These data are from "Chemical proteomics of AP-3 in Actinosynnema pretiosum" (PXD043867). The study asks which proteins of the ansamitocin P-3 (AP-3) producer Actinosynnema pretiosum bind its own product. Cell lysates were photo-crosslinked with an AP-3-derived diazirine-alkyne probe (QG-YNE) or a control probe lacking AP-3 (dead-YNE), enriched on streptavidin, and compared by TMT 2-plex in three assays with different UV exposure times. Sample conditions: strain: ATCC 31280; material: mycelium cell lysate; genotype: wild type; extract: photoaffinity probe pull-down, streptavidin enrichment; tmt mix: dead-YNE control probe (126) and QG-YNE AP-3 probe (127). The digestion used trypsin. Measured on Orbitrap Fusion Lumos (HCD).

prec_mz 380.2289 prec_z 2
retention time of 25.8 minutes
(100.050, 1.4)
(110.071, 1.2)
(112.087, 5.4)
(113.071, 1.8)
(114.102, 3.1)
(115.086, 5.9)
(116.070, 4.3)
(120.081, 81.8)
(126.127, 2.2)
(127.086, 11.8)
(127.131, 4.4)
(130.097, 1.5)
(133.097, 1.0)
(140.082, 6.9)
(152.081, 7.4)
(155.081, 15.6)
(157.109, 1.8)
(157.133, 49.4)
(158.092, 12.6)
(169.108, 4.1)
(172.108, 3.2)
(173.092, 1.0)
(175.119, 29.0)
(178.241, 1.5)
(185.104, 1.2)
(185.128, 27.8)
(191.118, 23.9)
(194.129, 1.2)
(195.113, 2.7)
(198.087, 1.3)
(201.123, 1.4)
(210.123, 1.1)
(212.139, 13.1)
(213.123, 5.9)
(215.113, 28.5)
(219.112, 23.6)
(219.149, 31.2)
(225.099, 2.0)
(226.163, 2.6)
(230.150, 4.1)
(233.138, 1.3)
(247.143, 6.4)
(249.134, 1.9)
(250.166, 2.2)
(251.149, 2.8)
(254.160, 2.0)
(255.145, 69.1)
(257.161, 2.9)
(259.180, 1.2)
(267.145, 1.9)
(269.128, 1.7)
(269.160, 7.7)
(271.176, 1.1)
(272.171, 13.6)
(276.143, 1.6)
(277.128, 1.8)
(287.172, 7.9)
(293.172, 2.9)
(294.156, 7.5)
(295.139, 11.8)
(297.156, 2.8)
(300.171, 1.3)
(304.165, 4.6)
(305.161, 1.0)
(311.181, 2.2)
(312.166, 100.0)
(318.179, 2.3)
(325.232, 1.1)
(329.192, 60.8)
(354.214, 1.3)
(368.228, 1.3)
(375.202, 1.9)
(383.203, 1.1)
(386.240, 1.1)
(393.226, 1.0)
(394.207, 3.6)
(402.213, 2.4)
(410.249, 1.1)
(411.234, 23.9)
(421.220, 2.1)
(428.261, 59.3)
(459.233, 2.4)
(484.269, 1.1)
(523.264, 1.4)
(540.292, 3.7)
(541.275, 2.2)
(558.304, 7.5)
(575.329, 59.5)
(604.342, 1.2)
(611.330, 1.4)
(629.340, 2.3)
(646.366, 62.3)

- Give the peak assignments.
  112.087: Imm-R-NH3
120.081: Imm-F
127.086: GP-CO internal
155.081: GP internal
157.109: y1-H2O
157.133: a2
158.092: y1-NH3
175.119: y1
185.128: b2
191.118: AF-CO internal
219.112: AF internal
219.149: FV-CO internal
247.143: FV internal
254.160: y2-H2O
255.145: y2-NH3
272.171: y2
304.165: FVG internal
311.181: y3-H2O
312.166: y3-NH3
318.179: AFV internal
329.192: y3
375.202: AFVG internal
410.249: y4-H2O
411.234: y4-NH3
428.261: y4
558.304: y5-NH3
575.329: y5
629.340: y6-NH3
646.366: y6

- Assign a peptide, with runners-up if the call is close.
  IAFVGPR, probability 99%

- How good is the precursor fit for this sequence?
  Calculated m/z 380.2292 implies an error of -0.9 ppm.